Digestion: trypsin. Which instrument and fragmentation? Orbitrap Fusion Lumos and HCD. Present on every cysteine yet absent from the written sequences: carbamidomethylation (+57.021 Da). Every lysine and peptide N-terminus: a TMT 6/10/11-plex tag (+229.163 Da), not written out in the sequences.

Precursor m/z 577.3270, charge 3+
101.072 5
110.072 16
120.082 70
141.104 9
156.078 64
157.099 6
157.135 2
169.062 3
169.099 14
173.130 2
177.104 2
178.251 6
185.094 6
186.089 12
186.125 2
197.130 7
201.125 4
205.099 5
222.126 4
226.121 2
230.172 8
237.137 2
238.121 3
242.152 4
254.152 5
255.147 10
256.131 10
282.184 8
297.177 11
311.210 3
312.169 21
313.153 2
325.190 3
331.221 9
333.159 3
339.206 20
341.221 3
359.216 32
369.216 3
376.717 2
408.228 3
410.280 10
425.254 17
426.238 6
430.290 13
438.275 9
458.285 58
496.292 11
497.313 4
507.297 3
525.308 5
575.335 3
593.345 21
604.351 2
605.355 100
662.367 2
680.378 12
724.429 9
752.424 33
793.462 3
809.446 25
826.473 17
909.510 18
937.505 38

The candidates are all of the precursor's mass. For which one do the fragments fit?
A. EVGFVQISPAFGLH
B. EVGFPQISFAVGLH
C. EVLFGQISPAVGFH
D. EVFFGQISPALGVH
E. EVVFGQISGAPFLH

D

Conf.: 0.99
What each peak is: 101.072 = Imm-Q, 110.072 = Imm-H, 120.082 = Imm-F, 141.104 = int(PA-CO), 156.078 = y1+, 157.099 = int(GV), 169.099 = int(PA), 173.130 = int(IS-CO), 177.104 = int(FG-CO), 185.094 = int(SP), 186.089 = int(GQ), 201.125 = int(IS), 205.099 = int(FG), 230.172 = tag ion, 237.137 = y2-H2O+, 238.121 = int(SPA-H2O), 242.152 = int(QI), 255.147 = y2+, 256.131 = int(SPA), 282.184 = int(PAL), 297.177 = y6++, 312.169 = y3+, 331.221 = a1+, 333.159 = int(FGQ), 339.206 = int(PALG), 341.221 = int(ALGV), 359.216 = b1+, 369.216 = int(ISPA), 425.254 = y4+, 426.238 = int(QISP), 430.290 = a2+, 438.275 = int(PALGV), 458.285 = b2+, 496.292 = y5+, 593.345 = y6+, 605.355 = b3+, 662.367 = y7-H2O+, 680.378 = y7+, 724.429 = a4+, 752.424 = b4+, 793.462 = y8+, 809.446 = b5+, 909.510 = a6+, 937.505 = b6+